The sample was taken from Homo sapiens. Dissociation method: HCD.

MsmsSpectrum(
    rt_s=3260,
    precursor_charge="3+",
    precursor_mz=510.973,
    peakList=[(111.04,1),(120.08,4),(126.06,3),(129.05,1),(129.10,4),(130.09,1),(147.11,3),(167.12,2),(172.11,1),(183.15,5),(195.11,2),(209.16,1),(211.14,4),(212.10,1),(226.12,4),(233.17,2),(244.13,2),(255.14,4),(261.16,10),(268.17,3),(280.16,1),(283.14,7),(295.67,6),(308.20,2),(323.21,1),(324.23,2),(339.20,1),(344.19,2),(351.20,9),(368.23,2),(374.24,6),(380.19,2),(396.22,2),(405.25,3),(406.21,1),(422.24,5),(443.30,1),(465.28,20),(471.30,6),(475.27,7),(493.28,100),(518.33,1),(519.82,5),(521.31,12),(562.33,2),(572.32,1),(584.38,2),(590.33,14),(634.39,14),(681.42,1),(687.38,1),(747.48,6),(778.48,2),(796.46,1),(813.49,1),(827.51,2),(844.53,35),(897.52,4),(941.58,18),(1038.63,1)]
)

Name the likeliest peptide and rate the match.
1. PLGPGAPPPLLFLNK (confidence 99%)

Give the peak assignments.
imm. F 120.08; y1-18 129.10; y1-17 130.09; y1 147.11; internal-PP-28 167.12; a2 183.15; internal-PP 195.11; b2 211.14; internal-GPG 212.10; internal-PGA 226.12; y2-17 244.13; y2 261.16; b3 268.17; internal-GPGA 283.14; internal-PPL 308.20; internal-PLL 324.23; y3 374.24; internal-PPPL 405.25; b5 422.24; a6 465.28; y8^2+ 471.30; b6-18 475.27; b6 493.28; internal-PPPLL 518.33; y9^2+ 519.82; y4 521.31; a7 562.33; b7-18 572.32; internal-PLLFL 584.38; b7 590.33; y5 634.39; b8 687.38; y6 747.48; y7-17 827.51; y7 844.53; b10 897.52; y8 941.58; y9 1038.63